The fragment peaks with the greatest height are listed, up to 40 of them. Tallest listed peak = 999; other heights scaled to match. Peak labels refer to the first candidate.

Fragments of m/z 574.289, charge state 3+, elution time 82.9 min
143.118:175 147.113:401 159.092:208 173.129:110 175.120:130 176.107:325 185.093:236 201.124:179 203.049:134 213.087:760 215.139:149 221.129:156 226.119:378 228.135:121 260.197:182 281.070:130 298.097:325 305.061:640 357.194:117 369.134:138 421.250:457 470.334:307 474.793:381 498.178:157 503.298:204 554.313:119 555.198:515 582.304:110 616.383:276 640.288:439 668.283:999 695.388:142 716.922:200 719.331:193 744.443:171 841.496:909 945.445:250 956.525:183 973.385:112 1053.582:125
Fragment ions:
- y1, 147.11
- W immonium, 159.09
- int. PD-CO, 185.09
- int. PD, 213.09
- int. PQ, 226.12
- y2, 260.20
- b2, 298.10
- int. LGW, 357.19
- b3, 369.13
- y7^2, 421.25
- b4, 498.18
- y4, 503.30
- b5, 555.20
- int. PQLGW, 582.30
- y5, 616.38
- a6, 640.29
- b6, 668.28
- int. PQLGWL, 695.39
- y6, 744.44
- y7, 841.50
- y8, 956.53
- y9, 1053.58
Hits:
  C(cam)HAEGIPDPQLGWLK (confidence 99%)
Mods: carbamidomethylation on C1
Matched intensity: 66%
Protein's organism: Mus musculus
Precursor neutral mass: 1719.845 Da

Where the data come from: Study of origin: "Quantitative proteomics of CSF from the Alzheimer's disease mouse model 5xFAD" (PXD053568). The sample originates from Mus musculus. Proteins were subjected to digestion with trypsin. Note that the data were acquired on Q Exactive HF with HCD fragmentation.